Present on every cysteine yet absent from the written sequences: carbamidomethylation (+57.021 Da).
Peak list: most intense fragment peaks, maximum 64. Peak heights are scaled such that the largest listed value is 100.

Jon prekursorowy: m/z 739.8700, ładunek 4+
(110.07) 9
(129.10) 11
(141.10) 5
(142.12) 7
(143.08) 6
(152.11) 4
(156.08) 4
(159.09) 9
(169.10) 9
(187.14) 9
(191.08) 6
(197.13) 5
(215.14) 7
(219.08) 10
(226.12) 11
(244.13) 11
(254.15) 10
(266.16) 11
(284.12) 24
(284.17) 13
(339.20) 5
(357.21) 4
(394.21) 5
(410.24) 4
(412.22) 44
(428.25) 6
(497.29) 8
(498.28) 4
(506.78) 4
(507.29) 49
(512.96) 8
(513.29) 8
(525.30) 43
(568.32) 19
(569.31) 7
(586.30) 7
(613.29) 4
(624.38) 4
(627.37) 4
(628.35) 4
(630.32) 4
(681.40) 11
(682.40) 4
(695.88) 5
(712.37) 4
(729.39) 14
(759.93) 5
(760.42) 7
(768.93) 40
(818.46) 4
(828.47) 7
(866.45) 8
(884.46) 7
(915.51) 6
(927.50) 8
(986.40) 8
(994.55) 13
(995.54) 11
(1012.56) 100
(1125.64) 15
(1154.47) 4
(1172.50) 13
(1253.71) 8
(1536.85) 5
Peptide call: [Carbamyl]-LTGAGWGGCTVSMVPADKLPSFLANVHK
Confidence: 90%
Modified residues: carbamylation on the N-terminus; Bond coverage: 11 of 27; Protein's organism: Homo sapiens; Residues the ladder does not order: L1-V11, S12-M13, P15-D17, A24-V26, H27-K28
Peak identities: H immonium at 110.07; a1 at 129.10; int. PA-28 at 141.10; W immonium at 159.09; int. PA at 169.10; int. SM-28 at 191.08; int. VP at 197.13; int. SM at 219.08; int. DK at 244.13; y2-18 at 266.16; int. PAD at 284.12; y2 at 284.17; int. DKL at 357.21; int. PADK at 412.22; int. ADKL at 428.25; y9^2+ at 506.78; y14^3+ at 512.96; y14^3+ iso1 at 513.29; int. PADKL at 525.30; y5 at 568.32; y11^2+ at 627.37; int. PSFLAN at 630.32; y6 at 681.40; y14-18^2+ at 759.93; y14-17^2+ at 760.42; y14^2+ at 768.93; y15^2+ at 818.46; y7 at 828.47; y8 at 915.51; y17^2+ at 927.50; y9-18 at 994.55; y9-17 at 995.54; y9 at 1012.56; y10 at 1125.64; y14 at 1536.85

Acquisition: Sample species: Homo sapiens. Proteins were cut into peptides with trypsin. For these spectra the fragmentation method was HCD.